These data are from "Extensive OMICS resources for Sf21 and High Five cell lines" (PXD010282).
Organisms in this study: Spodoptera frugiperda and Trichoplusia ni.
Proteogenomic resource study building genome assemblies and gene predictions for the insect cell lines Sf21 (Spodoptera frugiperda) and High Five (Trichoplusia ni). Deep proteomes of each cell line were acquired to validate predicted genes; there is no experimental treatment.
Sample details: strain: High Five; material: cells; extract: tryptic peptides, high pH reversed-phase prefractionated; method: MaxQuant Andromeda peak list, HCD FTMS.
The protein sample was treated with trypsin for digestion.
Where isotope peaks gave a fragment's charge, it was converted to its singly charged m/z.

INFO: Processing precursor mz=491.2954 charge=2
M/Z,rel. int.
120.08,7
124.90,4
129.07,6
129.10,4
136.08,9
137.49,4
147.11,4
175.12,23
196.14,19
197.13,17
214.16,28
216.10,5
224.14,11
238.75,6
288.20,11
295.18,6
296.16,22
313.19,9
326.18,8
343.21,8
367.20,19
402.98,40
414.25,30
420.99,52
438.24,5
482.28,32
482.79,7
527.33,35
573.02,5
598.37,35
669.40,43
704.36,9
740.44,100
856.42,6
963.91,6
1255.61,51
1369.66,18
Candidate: QLAAALAPAR, confident
Modifications: none; Elemental formula: C43H76N14O12; Monoisotopic mass: 980.5767 Da; Backbone bonds with an ion: 7 of 9; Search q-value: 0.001; Neutral mass: 980.576 Da
Peak labels: 175.12 y1, 343.21 y3, 414.25 y4, 527.33 y5, 598.37 y6, 669.40 y7, 740.44 y8, 313.19 b3, 326.18 y3-NH3, 224.14 b2-H2O, 295.18 b3-H2O, 296.16 b3-NH3, 367.20 b4-NH3, 438.24 b5-NH3, 214.16 a2